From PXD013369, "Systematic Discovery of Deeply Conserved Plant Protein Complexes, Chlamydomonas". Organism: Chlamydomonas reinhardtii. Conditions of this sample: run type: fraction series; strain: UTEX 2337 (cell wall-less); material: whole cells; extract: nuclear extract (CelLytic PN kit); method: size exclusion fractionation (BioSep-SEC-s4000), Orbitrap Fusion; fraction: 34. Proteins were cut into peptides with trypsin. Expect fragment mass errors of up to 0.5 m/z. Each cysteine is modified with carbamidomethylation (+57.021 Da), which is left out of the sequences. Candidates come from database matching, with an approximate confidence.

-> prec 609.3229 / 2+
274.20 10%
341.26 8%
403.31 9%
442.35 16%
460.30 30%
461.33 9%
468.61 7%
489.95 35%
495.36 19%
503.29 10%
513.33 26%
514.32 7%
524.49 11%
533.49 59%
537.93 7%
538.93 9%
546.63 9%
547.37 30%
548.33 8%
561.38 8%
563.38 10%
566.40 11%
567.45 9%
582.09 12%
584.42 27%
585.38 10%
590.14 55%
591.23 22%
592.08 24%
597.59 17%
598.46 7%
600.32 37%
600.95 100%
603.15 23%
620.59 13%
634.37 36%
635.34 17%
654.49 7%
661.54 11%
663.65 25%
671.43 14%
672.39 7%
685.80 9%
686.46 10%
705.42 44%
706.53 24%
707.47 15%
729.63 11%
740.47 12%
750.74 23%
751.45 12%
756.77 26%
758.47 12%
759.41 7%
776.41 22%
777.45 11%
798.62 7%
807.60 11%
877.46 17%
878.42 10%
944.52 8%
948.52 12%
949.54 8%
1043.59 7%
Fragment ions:
mz,ion
274.20,y(2) +VR
403.31,y(3) +E
460.30,y(4) +G
547.37,y(5) +S
634.37,y(6) +S
705.42,y(7) +A
776.41,y(8) +A
877.46,y(9) +T
948.52,y(10) +A
524.49,y(11)^2 +V
341.26,b(4)
442.35,b(5) +T
513.33,b(6) +A
584.42,b(7) +A
671.43,b(8) +S
758.47,b(9) +S
944.52,b(11) +GE
1043.59,b(12) +V
495.36,b(6)-H2O
566.40,b(7)-H2O
654.49,b(8)-NH3
740.47,b(9)-H2O
600.32,precursor-H2O^2
461.33,y(4) isotope
514.32,b(6) isotope
548.33,y(5) isotope
585.38,b(7) isotope
635.34,y(6) isotope
672.39,b(8) isotope
706.53,y(7) isotope
777.45,y(8) isotope
878.42,y(9) isotope
949.54,y(10) isotope
Candidates:
- GLVATAASSGEVR: confident
Theoretical neutral mass: 1216.6412 Da | Precursor mass error: -8.1 ppm | Share of listed intensity explained: 47% | Cleavages seen: 11 of 12 | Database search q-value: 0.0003